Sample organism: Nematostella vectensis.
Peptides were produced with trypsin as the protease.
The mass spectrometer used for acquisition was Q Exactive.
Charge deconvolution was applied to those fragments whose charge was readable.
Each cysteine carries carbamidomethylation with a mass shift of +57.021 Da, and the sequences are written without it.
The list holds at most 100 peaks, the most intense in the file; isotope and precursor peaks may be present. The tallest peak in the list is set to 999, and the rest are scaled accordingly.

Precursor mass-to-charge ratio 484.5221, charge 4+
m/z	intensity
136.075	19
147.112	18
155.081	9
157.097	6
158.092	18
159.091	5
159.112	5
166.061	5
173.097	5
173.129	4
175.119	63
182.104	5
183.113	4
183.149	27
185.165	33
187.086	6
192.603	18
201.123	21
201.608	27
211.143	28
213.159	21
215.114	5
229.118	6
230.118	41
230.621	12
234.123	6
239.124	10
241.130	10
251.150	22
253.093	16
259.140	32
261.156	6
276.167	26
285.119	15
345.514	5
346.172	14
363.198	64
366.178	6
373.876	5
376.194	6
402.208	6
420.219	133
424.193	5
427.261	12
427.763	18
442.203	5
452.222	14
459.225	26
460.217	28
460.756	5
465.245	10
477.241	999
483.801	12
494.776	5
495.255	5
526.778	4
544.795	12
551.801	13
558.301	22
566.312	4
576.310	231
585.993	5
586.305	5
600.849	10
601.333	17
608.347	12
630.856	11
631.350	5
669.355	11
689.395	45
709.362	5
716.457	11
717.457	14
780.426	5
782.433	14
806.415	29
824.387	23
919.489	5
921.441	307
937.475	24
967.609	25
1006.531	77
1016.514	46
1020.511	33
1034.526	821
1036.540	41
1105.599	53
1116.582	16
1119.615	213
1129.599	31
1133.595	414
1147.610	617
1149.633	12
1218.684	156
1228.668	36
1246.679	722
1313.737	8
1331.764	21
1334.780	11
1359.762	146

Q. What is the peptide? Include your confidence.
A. IPGGKESIHDIVLVGGSTR (prob. 0.99)

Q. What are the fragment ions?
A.
y1: 175.119
y2: 276.167
y3: 363.198
y3(2+): 182.104
y4: 420.219
y5: 477.241
y5(2+): 239.124
y6: 576.310
y7: 689.395
b2: 211.143
b7: 669.355
b8: 782.433
b10: 1034.526
b10(3+): 345.514
b11: 1147.610
b12: 1246.679
b13: 1359.762
y1-NH3: 158.092
y2-NH3: 259.140
y3-NH3: 346.172
y3-H2O(2+): 173.097
y4-H2O: 402.208
y4-H2O(2+): 201.608
y5-NH3: 460.217
y5-H2O(2+): 230.118
y6-H2O: 558.301
b10-H2O: 1016.514
b11-H2O: 1129.599
b12-H2O: 1228.668
a2: 183.149
a10: 1006.531
a11: 1119.615
a12: 1218.684
a13: 1331.764
int PG: 155.081
int VG: 157.097
int SI-CO: 173.129
int SI-H2O: 183.113
int IV-CO: 185.165
int SI: 201.123
int IV: 213.159
int DI: 229.118
int IH: 251.150
int HD: 253.093
int IHD: 366.178
int HDIV: 465.245
y5-H2O(2+)+i: 230.621

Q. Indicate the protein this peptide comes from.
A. Uncharacterized protein (NEMVEDRAFT_v1g189485, A7SG65), residues 326 to 344.

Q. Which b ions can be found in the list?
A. b2, b7, b8, b10, b11, b12 and b13.

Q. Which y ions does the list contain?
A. y1, y2, y3, y4, y5, y6 and y7.